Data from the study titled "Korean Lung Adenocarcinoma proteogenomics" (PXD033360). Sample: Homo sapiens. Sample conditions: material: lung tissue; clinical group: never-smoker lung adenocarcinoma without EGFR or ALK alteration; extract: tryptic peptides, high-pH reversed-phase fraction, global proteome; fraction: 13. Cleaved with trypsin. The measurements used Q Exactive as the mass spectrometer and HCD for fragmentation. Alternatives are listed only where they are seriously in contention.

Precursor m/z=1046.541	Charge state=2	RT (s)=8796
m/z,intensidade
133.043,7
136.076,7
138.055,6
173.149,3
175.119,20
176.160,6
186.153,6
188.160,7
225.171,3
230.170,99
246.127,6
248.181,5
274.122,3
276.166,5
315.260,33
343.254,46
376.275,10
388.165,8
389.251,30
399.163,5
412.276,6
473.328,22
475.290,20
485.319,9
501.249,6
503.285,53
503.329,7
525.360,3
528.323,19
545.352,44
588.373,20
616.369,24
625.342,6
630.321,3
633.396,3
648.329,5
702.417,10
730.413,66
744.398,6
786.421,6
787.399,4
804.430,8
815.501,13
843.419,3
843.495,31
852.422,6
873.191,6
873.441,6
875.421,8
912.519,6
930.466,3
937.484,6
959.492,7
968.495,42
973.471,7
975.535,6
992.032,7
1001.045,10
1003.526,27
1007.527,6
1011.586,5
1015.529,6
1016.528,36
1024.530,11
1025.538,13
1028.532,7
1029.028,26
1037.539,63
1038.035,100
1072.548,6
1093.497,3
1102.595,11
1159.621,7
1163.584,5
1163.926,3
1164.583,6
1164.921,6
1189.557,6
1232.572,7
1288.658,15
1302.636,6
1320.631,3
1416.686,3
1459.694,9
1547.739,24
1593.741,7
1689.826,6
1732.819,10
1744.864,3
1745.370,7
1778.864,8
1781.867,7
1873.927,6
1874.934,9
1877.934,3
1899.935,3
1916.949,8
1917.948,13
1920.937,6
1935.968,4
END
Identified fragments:
1038.04 → prec-17(2+)
230.17 → intact tag
730.41 → b4
1037.54 → prec-18(2+)
503.29 → b2
343.25 → b1
545.35 → y4
315.26 → a1
843.50 → b5
389.25 → y3
1003.53 → b6
1547.74 → b12
616.37 → b3
175.12 → y1
475.29 → a2
588.37 → a3
528.32 → y4-17
1288.66 → b9
815.50 → a5
1102.60 → b7
702.42 → a4
1732.82 → y15-17
1459.69 → y13-17
875.42 → y15(2+)
804.43 → y7
388.17 → internal-C[Carbamidomethyl]LN
1232.57 → y11-17
973.47 → y9-17
133.04 → imm C(cam)
1159.62 → b8
959.49 → b15(2+)
786.42 → y7-18
501.25 → internal-C[Carbamidomethyl]LNI
852.42 → b13(2+)
246.13 → internal-C[Carbamidomethyl]L-28
975.54 → a6
276.17 → y2
787.40 → y7-17
843.42 → b13-18(2+)
274.12 → internal-C[Carbamidomethyl]L
Best match: [TMT6plex]-LC[Carbamidomethyl]LNIC[Carbamidomethyl]VGESGDRLTR
Reliability: 99%
Bond coverage: 13 of 15
Taxon: Homo sapiens
Observed mass: 2091.067 Da